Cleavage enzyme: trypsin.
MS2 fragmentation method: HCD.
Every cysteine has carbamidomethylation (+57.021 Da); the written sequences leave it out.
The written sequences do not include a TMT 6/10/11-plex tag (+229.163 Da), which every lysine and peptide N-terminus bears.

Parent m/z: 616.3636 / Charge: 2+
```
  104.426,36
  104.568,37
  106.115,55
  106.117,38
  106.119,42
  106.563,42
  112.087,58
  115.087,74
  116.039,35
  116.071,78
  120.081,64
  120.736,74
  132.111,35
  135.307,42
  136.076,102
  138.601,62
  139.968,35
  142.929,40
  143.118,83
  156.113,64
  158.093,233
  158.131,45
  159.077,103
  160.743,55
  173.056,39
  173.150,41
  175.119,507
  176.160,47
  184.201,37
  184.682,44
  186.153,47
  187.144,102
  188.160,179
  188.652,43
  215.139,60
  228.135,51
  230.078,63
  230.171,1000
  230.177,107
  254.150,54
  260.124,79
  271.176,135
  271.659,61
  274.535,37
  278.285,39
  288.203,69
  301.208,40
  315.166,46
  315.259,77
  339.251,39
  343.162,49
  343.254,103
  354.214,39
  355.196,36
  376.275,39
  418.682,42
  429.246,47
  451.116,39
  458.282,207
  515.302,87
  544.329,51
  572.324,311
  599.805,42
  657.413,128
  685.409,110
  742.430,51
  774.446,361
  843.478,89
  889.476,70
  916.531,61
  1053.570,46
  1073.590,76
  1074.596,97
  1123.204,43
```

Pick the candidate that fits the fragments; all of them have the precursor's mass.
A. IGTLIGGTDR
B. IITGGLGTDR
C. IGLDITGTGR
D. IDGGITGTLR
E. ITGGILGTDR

Which one? D, IDGGITGTLR. b and y ion matches: 3 for A, 3 for B, 3 for C, 10 for D and 3 for E.

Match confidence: confident, 99%
What each peak is: 230.171: tag ion, 175.119: y1, 774.446: y8, 572.324: b4, 158.093: y1-NH3, 458.282: b2, 271.176: y2-NH3, 657.413: a5, 685.409: b5, 343.254: b1, 843.478: b7, 515.302: b3, 260.124: int TGT, 315.259: a1, 889.476: y9, 288.203: y2, 230.078: int DGG, 112.087: imm R-NH3, 228.135: int GGI, 544.329: a4, 343.162: int DGGI, 429.246: y4-NH3